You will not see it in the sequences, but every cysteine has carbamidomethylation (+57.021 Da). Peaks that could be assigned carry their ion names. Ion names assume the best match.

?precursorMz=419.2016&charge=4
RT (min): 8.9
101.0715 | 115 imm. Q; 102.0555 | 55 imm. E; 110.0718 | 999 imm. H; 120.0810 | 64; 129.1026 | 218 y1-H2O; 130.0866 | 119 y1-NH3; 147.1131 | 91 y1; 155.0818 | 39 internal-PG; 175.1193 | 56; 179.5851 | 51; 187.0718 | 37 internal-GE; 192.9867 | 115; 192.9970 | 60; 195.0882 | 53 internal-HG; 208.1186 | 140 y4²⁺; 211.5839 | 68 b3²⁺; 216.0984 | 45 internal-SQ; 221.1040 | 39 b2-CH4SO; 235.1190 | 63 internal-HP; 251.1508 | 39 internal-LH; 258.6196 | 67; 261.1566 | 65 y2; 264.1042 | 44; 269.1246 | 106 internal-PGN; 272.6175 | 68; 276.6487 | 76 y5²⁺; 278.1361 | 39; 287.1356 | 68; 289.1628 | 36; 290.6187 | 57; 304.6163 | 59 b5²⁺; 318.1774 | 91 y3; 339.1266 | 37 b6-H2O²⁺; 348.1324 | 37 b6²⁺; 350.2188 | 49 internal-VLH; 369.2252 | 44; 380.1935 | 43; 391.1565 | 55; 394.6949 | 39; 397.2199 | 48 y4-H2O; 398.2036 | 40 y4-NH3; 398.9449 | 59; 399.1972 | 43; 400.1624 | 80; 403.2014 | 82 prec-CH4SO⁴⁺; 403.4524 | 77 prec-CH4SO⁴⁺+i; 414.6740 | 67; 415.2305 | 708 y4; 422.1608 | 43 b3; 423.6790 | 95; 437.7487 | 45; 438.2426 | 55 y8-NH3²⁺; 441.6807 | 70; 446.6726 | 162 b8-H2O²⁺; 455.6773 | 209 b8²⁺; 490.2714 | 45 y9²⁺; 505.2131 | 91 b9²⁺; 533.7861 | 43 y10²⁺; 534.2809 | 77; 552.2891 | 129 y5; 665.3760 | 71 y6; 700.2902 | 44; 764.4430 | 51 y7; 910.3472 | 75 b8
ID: M[+15.9949]HHGESSQVLHPGNK
Match confidence: almost certain, 99%
Could also be: n/a
Formula: C69H108N24O23S
Calculated monoisotopic mass: 1672.7740 Da
Precursor error: +2.0 ppm
Intensity explained: 75%
Source protein: Alpha-1B-glycoprotein (A1BG, P04217)
Location: 213-227
Order not shown by the fragments: M1-H3, G4-E5, S7-Q8

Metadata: The sample material stems from Homo sapiens. Conditions of this sample: material: blood plasma. The method of fragmentation was HCD.